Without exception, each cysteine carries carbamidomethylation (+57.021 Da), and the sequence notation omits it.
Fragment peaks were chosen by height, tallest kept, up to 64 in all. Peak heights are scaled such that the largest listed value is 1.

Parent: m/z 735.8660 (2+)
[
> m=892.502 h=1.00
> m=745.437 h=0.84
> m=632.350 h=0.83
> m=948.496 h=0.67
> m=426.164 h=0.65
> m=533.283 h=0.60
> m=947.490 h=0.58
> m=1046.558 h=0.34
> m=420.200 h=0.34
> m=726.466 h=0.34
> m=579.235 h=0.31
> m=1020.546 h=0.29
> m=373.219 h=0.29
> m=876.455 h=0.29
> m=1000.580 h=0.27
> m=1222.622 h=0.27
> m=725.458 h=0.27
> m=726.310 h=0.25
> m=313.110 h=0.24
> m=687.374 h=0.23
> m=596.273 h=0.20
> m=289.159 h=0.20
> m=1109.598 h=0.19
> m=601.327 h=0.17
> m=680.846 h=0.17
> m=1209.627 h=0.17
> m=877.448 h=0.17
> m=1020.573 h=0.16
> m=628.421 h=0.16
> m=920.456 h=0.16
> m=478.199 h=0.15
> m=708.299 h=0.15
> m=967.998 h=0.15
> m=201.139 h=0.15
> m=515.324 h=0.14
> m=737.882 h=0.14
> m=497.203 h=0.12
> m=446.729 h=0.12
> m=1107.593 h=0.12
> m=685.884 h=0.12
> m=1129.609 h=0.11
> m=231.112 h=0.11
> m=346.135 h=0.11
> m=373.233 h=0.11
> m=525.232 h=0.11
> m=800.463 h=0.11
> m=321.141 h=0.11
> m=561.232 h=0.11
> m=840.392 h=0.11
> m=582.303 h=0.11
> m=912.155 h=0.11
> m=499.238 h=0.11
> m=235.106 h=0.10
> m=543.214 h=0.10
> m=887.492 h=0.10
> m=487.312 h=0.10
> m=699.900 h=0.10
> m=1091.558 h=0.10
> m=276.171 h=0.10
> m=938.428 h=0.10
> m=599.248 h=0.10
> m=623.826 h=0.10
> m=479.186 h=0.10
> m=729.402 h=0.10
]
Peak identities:
289.159  y2
420.200  y3
533.283  y4
632.350  y5
745.437  y6
373.219  y6^2
892.502  y7
1020.573  y8
1107.593  y9
1222.622  y10
579.235  b5
726.310  b6
231.112  b2-H2O
346.135  b3-H2O
561.232  b5-H2O
708.299  b6-H2O
920.456  b8-H2O
First choice: FTDSQFLVLMNR - 99%
PTMs: none; Calculated mass: 1469.7337 Da; Protein: Adenosine 3'-phospho 5'-phosphosulfate transporter 1 (SLC35B2, Q8TB61); Taxon: Homo sapiens; Measured neutral mass: 1469.717 Da; Order taken from the database: F1-T2, N11-R12
Apparently also in the isolation window: DFYVAFQDLPTR, 2+, precursor 736.36. Ions: b3 426.164, b4 525.232, y5 601.327, y7 876.455, y8 947.490, y9 1046.558, y10 1209.627

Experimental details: Organism of origin: Homo sapiens. Sample conditions: material: esophagogastric junction tissue. Enzyme: trypsin. Instrument: autoflex.